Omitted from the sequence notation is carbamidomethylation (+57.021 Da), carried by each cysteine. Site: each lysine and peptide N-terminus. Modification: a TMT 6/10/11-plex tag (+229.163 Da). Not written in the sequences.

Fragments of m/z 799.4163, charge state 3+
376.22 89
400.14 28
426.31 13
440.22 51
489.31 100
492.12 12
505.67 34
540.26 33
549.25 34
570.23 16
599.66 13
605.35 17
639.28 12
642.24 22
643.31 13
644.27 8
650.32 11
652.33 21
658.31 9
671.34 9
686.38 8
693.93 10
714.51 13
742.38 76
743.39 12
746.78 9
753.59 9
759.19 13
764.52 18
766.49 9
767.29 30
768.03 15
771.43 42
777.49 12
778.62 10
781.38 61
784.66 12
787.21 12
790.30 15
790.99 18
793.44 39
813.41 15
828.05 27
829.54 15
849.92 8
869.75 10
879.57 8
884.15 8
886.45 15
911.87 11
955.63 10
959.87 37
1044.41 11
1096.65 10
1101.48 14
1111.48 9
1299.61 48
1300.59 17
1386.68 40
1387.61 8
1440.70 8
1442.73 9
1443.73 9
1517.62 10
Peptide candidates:
#1 VYIHHMSPTGGTDINGALQR, probability 99%
Modified residues: only the fixed ones
Chemical formula: C101[13C]4H167N30[15N]O31S
Error: +0.0 ppm
Backbone bonds with an ion: 12 of 19
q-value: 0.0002
Source protein: Inter-alpha-trypsin inhibitor heavy chain H5 (ITIH5, Q86UX2)
Taxon: Homo sapiens
Observed mass: 2395.227 Da
Peak assignments:
440.22: b5^2
505.67: b6^2
549.25: b7^2
605.35: b3
650.32: y13^2
658.31: y6
693.93: y14^2
742.38: b4
743.39: b4+i
759.19: y15^2
771.43: y7
793.44: precursor-H2O^3
813.41: b13^2
828.05: y16^2
879.57: b5
886.45: y8
955.63: b16^2
1044.41: y10
1101.48: y11
1111.48: b19^2
1299.61: y13
1300.59: y13+i
1386.68: y14
1387.61: y14+i
1517.62: y15

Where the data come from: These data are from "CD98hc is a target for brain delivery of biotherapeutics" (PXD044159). The sample was obtained from Homo sapiens. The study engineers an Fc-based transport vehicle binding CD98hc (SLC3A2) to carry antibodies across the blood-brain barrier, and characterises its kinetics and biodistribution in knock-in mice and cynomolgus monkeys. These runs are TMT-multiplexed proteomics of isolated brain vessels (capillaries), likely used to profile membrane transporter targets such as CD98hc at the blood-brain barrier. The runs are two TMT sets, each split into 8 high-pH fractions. The proteins underwent trypsin digestion. Instrument = Orbitrap Fusion; fragmentation = CID. Low-resolution MS/MS; allow 0.5 m/z on fragment masses.